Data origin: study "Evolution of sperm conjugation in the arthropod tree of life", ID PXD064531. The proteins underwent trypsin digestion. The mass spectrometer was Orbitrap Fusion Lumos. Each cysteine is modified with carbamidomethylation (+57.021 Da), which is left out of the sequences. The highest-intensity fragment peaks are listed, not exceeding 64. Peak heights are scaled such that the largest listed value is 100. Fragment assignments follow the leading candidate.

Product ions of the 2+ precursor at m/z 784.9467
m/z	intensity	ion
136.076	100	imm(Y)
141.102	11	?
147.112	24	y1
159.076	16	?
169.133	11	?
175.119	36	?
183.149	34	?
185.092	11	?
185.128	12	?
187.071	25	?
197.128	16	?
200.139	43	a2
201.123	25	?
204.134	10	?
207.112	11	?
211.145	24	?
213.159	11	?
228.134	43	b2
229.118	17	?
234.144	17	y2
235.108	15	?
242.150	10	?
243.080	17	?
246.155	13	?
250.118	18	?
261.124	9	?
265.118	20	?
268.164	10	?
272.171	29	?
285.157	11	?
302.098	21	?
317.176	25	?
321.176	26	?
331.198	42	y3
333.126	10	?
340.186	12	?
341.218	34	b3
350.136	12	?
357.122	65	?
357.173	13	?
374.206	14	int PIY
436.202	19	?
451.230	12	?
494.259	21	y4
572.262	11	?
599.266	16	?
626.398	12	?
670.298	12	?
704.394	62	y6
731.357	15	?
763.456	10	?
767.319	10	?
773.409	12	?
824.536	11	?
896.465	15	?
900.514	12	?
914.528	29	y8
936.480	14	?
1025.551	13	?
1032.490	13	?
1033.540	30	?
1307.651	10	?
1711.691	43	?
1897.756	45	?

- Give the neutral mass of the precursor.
  By the relation M = (m/z − 1.00728) × 2, M is 1567.879 Da.

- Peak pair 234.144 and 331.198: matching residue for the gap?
  The residue matching the gap of 97.054 is proline (P), residue mass 97.053.

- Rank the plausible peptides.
  NLLWQPIPIYPSK
Probability correct: 99%

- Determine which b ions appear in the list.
  b2 and b3.

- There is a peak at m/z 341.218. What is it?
  Identity of m/z 341.218: b3 - the first 3 residues (NLL), charge 1+.

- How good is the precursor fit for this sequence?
  The calculated m/z comes out at 784.9454, for an error of +1.7 ppm.

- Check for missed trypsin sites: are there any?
  Missed sites: 0.